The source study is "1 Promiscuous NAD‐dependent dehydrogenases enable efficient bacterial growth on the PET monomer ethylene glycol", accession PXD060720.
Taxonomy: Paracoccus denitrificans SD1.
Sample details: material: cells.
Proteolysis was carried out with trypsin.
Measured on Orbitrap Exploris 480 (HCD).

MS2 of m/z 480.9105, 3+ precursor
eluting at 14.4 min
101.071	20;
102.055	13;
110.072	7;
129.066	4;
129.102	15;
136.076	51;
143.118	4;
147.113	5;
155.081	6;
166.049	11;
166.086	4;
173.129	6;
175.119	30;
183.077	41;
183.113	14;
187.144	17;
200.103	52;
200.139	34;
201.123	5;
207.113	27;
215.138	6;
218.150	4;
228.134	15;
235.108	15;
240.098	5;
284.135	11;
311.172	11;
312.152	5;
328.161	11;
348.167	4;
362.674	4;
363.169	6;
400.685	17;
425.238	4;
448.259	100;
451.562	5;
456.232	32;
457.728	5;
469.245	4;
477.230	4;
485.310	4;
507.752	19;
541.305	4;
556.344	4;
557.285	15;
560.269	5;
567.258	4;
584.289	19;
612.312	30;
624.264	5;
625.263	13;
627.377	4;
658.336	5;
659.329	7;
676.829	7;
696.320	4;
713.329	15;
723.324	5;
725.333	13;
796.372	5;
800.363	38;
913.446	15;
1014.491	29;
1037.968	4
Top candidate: AQQVTLSEQGSHR (0.99)
Formula: C58H97N21O22
Precursor mass error: -1.4 ppm
Intensity explained: 58%
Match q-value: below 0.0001
From protein: Efflux transporter, RND family, MFP subunit (Pden_2721, A1B5L1)
Protein positions: 326-338
Neutral mass: 1439.710 Da
Order taken from the database: A1-Q2, G10-H12
Marked peaks:
b2: 200.10
b2-NH3: 183.08
y7: 800.36
internal QV-CO: 200.14
y4: 456.23
y1: 175.12
y11-H2O 2+: 612.31
y9: 1014.49
immonium Q: 101.07
y5: 584.29
y9 2+: 507.75
y7 2+: 400.69
internal TL-CO: 187.14
y8: 913.45
y10 2+: 557.29
y6: 713.33
internal QV: 228.13
internal VT-H2O: 183.11
immonium E: 102.06
y5-NH3 2+: 284.14
b3: 328.16
immonium H: 110.07
y12-NH3 2+: 676.83
internal TL: 215.14
internal VT-CO: 173.13
internal VT: 201.12
y6-H2O 2+: 348.17
y5-NH3: 567.26